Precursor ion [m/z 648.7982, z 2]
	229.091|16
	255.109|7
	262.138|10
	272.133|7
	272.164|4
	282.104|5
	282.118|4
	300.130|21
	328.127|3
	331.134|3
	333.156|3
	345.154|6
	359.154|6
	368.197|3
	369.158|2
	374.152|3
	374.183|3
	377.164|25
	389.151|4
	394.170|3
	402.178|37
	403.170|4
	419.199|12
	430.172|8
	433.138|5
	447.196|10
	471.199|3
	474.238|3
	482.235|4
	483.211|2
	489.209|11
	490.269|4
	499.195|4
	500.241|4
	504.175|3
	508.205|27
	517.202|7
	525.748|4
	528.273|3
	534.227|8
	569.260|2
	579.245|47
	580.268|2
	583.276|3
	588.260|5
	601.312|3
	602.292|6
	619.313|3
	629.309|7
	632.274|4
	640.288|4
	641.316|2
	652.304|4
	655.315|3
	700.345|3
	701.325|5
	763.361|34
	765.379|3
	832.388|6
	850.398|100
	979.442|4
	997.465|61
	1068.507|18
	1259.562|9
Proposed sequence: GGNAFSLAAMDDK, very strong, 99%
Theoretical neutral mass: 1295.5816 Da
Error: +0.2 ppm
Backbone bonds with an ion: 8 of 12
Protein: Autotransporter protein (CCNA_00290, A0A0H3C5K7)
Organism: Caulobacter vibrioides
Interpreted peaks:
	229.091|16 (b3+)
	255.109|7 (?)
	262.138|10 (y2+)
	272.133|7 (a4+)
	272.164|4 (?)
	282.104|5 (?)
	282.118|4 (b4-H2O+)
	300.130|21 (b4+)
	328.127|3 (?)
	331.134|3 (?)
	333.156|3 (int NAF)
	345.154|6 (?)
	359.154|6 (y3-H2O+)
	368.197|3 (?)
	369.158|2 (?)
	374.152|3 (?)
	374.183|3 (?)
	377.164|25 (y3+)
	389.151|4 (?)
	394.170|3 (?)
	402.178|37 (?)
	403.170|4 (?)
	419.199|12 (a5+)
	430.172|8 (b5-NH3+)
	433.138|5 (int AMDD)
	447.196|10 (b5+)
	471.199|3 (?)
	474.238|3 (?)
	482.235|4 (?)
	483.211|2 (?)
	489.209|11 (?)
	490.269|4 (?)
	499.195|4 (?)
	500.241|4 (?)
	504.175|3 (?)
	508.205|27 (y4+)
	517.202|7 (b6-NH3+)
	525.748|4 (y10-H2O++)
	528.273|3 (?)
	534.227|8 (b6+)
	569.260|2 (?)
	579.245|47 (y5+)
	580.268|2 (?)
	583.276|3 (?)
	588.260|5 (?)
	601.312|3 (?)
	602.292|6 (?)
	619.313|3 (?)
	629.309|7 (b7-H2O+)
	632.274|4 (y6-H2O+)
	640.288|4 (p-NH3++)
	641.316|2 (?)
	652.304|4 (?)
	655.315|3 (?)
	700.345|3 (b8-H2O+)
	701.325|5 (b8-NH3+)
	763.361|34 (y7+)
	765.379|3 (?)
	832.388|6 (y8-H2O+)
	850.398|100 (y8+)
	979.442|4 (y9-H2O+)
	997.465|61 (y9+)
	1068.507|18 (y10+)
	1259.562|9 (?)

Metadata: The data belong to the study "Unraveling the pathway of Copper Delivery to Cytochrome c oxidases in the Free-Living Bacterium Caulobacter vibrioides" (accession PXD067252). The sample was sourced from Caulobacter vibrioides NA1000. Sample conditions: strain: NA1000; material: whole cells. The peptides result from digestion with trypsin. The experiment used timsTOF Pro as its mass spectrometer.